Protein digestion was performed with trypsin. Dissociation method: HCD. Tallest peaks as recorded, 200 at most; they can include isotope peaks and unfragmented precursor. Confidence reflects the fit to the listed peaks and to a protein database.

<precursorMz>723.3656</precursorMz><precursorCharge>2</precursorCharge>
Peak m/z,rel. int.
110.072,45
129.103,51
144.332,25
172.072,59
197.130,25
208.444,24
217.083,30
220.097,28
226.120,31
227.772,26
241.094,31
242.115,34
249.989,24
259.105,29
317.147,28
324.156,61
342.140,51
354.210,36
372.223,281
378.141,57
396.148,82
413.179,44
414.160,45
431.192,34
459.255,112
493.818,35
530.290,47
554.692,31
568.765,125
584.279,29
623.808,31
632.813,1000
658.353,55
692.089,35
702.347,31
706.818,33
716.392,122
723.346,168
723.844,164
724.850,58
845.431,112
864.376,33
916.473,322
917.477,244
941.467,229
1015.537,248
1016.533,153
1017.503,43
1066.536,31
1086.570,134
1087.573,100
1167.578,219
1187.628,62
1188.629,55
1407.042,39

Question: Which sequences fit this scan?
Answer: NGSTAVAESVASPQK
Match probability: 0.99

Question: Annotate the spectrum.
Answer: 129.103 y1-H2O, 172.072 b2, 217.083 internal ES, 226.120 internal PQ, 241.094 b3-H2O, 259.105 b3, 317.147 internal GSTA, 342.140 b4-H2O, 354.210 y3-H2O, 372.223 y3, 413.179 b5-H2O, 414.160 b5-NH3, 431.192 b5, 459.255 y4, 530.290 y5, 716.392 y7, 845.431 y8, 916.473 y9, 917.477 y9 13C, 1015.537 y10, 1016.533 y10 13C, 1086.570 y11, 1087.573 y11 13C, 1187.628 y12, 1188.629 y12 13C

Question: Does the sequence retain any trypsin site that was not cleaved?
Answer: Missed cleavages: none.

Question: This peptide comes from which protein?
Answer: TP53-binding protein 1 (TP53BP1, Q12888), residues 1017 to 1031.